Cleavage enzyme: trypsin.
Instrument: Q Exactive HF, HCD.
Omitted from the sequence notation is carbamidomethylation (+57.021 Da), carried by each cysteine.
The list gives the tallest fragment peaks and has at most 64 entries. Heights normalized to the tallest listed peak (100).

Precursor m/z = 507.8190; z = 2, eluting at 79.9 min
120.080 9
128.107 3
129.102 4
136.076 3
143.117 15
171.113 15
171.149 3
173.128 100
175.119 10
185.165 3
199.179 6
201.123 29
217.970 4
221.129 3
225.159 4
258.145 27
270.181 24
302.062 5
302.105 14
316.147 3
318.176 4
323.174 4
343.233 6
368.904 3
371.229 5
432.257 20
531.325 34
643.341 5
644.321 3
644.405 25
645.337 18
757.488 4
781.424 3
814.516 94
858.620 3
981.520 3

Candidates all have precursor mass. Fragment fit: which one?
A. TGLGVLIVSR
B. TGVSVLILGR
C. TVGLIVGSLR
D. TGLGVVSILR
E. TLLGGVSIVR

C. Count of matched b and y ions: 1 for A, 3 for B, 9 for C, 1 for D and 1 for E.

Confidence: high
What each peak is: [(175.12, "y1"), (432.26, "y4"), (531.33, "y5"), (644.41, "y6"), (757.49, "y7"), (814.52, "y8"), (201.12, "b2"), (258.15, "b3"), (371.23, "b4"), (173.13, "a2"), (343.23, "a4"), (143.12, "int(GL-CO)"), (171.11, "int(GL)"), (270.18, "int(VGL)")]